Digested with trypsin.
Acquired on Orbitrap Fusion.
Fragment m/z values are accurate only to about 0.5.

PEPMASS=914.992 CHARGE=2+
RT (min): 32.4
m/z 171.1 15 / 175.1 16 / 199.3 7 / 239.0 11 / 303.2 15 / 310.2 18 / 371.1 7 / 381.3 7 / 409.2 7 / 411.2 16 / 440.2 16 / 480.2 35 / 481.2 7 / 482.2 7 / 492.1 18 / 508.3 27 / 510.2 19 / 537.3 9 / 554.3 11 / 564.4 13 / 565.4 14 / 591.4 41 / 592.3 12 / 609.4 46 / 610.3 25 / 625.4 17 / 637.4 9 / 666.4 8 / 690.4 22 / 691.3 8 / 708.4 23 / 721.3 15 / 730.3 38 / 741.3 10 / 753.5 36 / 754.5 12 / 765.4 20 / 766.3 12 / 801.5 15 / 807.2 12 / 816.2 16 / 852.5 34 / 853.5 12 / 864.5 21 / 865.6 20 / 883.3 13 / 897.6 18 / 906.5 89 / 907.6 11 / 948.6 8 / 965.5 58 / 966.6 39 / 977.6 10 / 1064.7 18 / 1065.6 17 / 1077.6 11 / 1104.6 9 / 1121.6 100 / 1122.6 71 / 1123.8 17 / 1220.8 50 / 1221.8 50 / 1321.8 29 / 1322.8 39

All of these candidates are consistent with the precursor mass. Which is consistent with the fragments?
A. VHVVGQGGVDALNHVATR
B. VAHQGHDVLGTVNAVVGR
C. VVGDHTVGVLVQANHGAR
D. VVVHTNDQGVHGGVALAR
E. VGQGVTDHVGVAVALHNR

Choice C, VVGDHTVGVLVQANHGAR. Matched ions (b and y): 5 for A, 3 for B, 23 for C, 8 for D and 3 for E.

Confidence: 99%
Annotated peaks:
  175.1 y1+ +R
  303.2 y3+ +GA
  440.2 y4+ +H
  554.3 y5+ +N
  625.4 y6+ +A
  753.5 y7+ +Q
  852.5 y8+ +V
  965.5 y9+ +L
  1064.7 y10+ +V
  1121.6 y11+ +G
  1220.8 y12+ +V
  1321.8 y13+ +T
  730.3 y14++ +H
  816.2 y16++ +GD
  199.3 b2+ +VV
  371.1 b4+ +GD
  508.3 b5+ +H
  609.4 b6+ +T
  708.4 b7+ +V
  765.4 b8+ +G
  864.5 b9+ +V
  977.6 b10+ +L
  537.3 y5-NH3+
  948.6 y9-NH3+
  1104.6 y11-NH3+
  591.4 b6-H2O+
  690.4 b7-H2O+
  171.1 a2+
  906.5 precursor-H2O++
  592.3 b6-H2O+ 13C
  754.5 y7+ 13C
  766.3 b8+ 13C
  853.5 y8+ 13C
  966.6 y9+ 13C
  1122.6 y11+ 13C